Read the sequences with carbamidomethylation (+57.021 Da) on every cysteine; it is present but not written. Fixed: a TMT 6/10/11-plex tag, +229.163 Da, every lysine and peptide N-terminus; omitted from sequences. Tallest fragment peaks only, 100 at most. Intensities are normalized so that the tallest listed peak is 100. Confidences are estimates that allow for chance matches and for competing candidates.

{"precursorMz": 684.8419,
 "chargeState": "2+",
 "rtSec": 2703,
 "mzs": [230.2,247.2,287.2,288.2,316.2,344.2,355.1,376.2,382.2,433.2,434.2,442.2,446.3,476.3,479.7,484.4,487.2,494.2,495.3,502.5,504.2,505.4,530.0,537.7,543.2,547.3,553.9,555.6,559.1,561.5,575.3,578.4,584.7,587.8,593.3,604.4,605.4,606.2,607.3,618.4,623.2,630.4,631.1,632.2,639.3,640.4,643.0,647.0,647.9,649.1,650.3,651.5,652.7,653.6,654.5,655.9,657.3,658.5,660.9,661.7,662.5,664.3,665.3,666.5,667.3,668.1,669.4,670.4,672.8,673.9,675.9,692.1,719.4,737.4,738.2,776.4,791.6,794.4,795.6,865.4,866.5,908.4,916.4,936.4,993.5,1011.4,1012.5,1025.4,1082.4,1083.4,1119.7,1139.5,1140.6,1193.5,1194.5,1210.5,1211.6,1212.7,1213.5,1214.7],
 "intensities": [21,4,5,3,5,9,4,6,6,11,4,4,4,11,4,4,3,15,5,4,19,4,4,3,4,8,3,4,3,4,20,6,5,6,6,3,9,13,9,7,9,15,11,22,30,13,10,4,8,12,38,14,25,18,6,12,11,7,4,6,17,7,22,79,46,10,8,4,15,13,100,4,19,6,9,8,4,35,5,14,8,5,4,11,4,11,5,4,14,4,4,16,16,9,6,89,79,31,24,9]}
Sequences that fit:
#1 GGCAGSGCGK [high, 99%]
Formula: C48[13C]8H95N15[15N]2O18S2 | From protein: Collagen alpha-1(IV) chain (COL4A1, P02462) | Location: 29-38
Interpreted peaks: b(1) (287.2) | a(2) (316.2) | b(2) (344.2) | y(1) (376.2) | y(2) (433.2) | y(2) isotope (434.2) | a(3) (476.3) | b(3) (504.2) | b(3) isotope (505.4) | a(4) (547.3) | b(4) (575.3) | y(3) (593.3) | b(5) (632.2) | y(4) (650.3) | y(4) isotope (651.5) | parent-H2O^2+ (675.9) | b(6) or y(5)-H2O (719.4) | y(5) (737.4) | b(7) (776.4) | y(6) (794.4) | y(7) (865.4) | y(7) isotope (866.5) | a(8) (908.4) | b(8) (936.4) | b(9) (993.5) | y(8) (1025.4) | y(9) (1082.4) | y(9) isotope (1083.4)

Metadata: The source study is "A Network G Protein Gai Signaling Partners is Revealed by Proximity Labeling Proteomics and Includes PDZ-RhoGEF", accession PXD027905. Sampled organism(s): Homo sapiens. The digestion used trypsin. MS2 spectra: CID, acquired on Orbitrap Fusion. The fragment scans are low resolution (about ±0.5 m/z).